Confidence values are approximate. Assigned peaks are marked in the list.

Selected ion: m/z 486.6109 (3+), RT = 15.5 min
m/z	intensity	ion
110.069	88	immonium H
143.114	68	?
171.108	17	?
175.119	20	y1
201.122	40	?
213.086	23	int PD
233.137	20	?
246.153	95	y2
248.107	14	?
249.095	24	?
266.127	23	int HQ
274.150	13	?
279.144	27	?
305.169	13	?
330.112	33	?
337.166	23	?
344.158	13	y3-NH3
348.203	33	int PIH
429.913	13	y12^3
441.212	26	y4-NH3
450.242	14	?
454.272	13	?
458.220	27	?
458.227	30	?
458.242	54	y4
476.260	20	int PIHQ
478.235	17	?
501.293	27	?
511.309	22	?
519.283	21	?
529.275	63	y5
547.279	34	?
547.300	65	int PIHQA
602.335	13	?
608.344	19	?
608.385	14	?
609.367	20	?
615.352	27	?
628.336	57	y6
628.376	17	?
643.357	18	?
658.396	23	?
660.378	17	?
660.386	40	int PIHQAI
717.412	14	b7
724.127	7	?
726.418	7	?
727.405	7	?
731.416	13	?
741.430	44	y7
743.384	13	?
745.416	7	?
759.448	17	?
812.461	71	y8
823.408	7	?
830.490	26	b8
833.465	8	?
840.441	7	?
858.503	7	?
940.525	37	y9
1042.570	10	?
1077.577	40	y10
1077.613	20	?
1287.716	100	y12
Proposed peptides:
1. AVPIHQAIVAPDAR (prob. 99%)
Formula: C65H108N20O18; Monoisotopic mass: 1456.8150 Da; Precursor mass error: -2.9 ppm; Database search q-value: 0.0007; Measured neutral mass: 1456.811 Da

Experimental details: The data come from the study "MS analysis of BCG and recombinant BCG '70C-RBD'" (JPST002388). The sample: organism: Mycobacterium bovis BCG; medium: Sauton medium; extract: SDS-PAGE gel band, in-gel trypsin digest. Protein cleavage by trypsin. MS instrument: TripleTOF 5600.